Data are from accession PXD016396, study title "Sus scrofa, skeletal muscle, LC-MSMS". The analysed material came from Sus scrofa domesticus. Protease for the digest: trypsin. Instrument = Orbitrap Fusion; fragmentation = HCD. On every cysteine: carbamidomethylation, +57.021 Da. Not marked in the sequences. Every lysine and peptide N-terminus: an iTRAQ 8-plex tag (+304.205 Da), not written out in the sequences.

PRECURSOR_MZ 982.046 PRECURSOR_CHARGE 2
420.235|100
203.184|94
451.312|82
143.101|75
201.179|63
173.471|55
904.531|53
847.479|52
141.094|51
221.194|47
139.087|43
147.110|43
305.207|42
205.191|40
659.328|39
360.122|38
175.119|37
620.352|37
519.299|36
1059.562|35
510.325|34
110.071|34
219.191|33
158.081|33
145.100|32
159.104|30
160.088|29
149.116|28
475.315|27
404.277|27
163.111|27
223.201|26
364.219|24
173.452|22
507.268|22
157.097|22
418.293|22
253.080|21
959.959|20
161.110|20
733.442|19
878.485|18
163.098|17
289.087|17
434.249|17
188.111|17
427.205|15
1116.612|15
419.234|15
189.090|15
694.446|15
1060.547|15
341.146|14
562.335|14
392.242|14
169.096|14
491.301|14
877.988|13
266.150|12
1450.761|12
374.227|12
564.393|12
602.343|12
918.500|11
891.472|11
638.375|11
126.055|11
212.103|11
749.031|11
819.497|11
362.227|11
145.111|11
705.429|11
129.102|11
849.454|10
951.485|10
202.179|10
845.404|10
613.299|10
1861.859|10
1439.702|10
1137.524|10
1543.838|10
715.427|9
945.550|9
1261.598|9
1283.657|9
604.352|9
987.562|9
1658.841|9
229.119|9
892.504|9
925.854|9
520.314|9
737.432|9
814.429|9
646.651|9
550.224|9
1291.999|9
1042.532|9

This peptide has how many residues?
Residue count: 12.

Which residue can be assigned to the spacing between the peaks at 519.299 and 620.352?
Observed 101.053, residue mass 101.048, matched to threonine (T).

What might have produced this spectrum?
{"DVTLNPDPNEIK": "99%"}

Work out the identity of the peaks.
305.21 is cleaved tag, 392.24 is a_1, 420.24 is b_1, 451.31 is y_1, 491.30 is a_2, 519.30 is b_2, 564.39 is y_2, 602.34 is b_3-H2O, 620.35 is b_3, 715.43 is b_4-H2O, 733.44 is b_4, 847.48 is b_5, 904.53 is y_5, 1042.53 is b_7-NH3, 1059.56 is b_7, 1116.61 is y_7, 1543.84 is y_11

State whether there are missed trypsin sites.
No site was missed.

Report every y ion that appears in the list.
y1, y2, y5, y7 and y11.